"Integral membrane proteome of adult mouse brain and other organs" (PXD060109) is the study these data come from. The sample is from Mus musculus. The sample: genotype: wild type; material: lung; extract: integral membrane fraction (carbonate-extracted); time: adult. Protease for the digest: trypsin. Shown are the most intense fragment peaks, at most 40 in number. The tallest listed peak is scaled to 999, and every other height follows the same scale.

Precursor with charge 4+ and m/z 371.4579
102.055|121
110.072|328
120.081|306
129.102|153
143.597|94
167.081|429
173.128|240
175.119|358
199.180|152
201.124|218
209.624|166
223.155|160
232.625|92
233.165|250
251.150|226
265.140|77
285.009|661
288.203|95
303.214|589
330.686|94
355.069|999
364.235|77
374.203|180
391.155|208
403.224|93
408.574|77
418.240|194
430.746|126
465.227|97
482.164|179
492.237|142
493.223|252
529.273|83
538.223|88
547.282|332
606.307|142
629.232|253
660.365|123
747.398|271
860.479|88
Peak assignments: 102.055 (imm. E), 110.072 (imm. H), 143.597 (y2-NH3^2), 173.128 (int LS-CO), 175.119 (y1), 201.124 (int LS), 209.624 (y3^2), 223.155 (int LH-CO), 251.150 (int LH), 265.140 (y4-H2O^2), 303.214 (y2), 330.686 (y5^2), 364.235 (int LHI), 374.203 (y6^2), 403.224 (b7-H2O^2), 408.574 (y10^3), 418.240 (y3), 430.746 (y7^2), 492.237 (b4-H2O), 493.223 (b4-NH3), 529.273 (y4-H2O), 547.282 (y4), 606.307 (b5-NH3), 660.365 (y5), 747.398 (y6), 860.479 (y7)
Suggested sequence: QMLHILSLEDKR
Confidence in the match: very high
Intensity explained: 55% | Protein match: Phospholipid-transporting ATPase ABCA3 (Abca3, Q8R420) | Measured neutral mass: 1481.802 Da